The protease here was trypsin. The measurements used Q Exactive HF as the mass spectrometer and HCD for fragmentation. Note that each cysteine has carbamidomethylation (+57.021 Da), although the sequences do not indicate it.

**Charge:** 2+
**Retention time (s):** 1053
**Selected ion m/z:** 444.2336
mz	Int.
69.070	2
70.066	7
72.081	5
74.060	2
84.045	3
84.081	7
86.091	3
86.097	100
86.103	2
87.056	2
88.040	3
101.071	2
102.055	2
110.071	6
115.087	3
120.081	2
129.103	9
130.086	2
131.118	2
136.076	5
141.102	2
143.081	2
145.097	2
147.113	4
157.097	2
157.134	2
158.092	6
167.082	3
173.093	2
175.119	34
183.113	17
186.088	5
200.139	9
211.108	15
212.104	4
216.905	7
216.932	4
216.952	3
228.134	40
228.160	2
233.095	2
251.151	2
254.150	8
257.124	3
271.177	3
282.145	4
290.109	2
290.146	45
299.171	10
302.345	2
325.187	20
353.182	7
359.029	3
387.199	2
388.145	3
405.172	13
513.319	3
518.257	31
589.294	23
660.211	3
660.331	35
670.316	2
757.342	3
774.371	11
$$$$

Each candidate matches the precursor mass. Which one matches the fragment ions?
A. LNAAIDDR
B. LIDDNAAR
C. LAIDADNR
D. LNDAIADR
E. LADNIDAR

Choose A, LNAAIDDR.

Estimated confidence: confident, 99%
Peak labels: {"L/I immonium": 86.097, "y2": 290.146, "b2": 228.134, "y6": 660.331, "y1": 175.119, "y4": 518.257, "y5": 589.294, "b2-NH3": 211.108, "y3": 405.172, "y7": 774.371, "b3": 299.171, "a2": 200.139, "b4-NH3": 353.182, "y1-NH3": 158.092, "int NA": 186.088, "b3-NH3": 282.145, "a3": 271.177, "y3-NH3": 388.145, "y7-NH3": 757.342, "D immonium": 88.040, "int AA-CO": 115.087, "int NAA": 257.124, "N immonium": 87.056, "int AA": 143.081}